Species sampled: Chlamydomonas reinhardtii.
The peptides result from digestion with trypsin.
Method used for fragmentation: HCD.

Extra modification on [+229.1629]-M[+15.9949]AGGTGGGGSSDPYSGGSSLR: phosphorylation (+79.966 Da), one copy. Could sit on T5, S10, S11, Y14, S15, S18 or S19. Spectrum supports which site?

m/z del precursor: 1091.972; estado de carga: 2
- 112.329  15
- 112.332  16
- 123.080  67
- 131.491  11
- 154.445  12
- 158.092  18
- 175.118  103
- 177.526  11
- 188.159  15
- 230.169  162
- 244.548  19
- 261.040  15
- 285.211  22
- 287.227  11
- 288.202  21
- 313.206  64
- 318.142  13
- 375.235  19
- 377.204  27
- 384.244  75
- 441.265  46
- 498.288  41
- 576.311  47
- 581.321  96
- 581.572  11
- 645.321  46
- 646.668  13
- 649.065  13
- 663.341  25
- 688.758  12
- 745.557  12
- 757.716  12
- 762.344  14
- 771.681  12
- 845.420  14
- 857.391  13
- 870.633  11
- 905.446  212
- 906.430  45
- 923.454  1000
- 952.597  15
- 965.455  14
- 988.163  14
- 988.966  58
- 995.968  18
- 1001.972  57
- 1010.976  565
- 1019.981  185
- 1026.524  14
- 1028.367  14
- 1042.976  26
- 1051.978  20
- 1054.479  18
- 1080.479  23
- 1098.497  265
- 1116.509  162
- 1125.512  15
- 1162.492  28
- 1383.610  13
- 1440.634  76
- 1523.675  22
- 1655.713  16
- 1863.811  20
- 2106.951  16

T5 is the modified position, so the peptide reads [+229.1629]-M[+15.9949]AGGT[+79.9663]GGGGSSDPYSGGSSLR. On the basis of y15 at 1383.610 and y16 at 1440.634, the site that fits is T5, not S10. For y11 at 1125.512, y15 at 1383.610 and y16 at 1440.634, T5 gives a match and placement on S11 gives none. The modification must be on T5, not on Y14, to fit y9 at 923.454, y11 at 1125.512 and y16 at 1440.634.

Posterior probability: 99%
Fragment annotation: 923.454 -> y9; 905.446 -> y9-H2O; 230.169 -> tag ion; 175.118 -> y1; 1440.634 -> y16; 384.244 -> b2-CH4SO; 576.311 -> y6; 441.265 -> b3-CH4SO; 645.321 -> b5-H3PO4; 906.430 -> y9-NH3; 498.288 -> b4-CH4SO; 1162.492 -> b12-H3PO4; 377.204 -> b1; 1042.976 -> prec-H3PO4^2; 663.341 -> y7; 1523.675 -> y17-H3PO4; 288.202 -> y2; 375.235 -> y3; 158.092 -> y1-NH3; 1125.512 -> y11; 762.344 -> y17-H3PO4^2; 1383.610 -> y15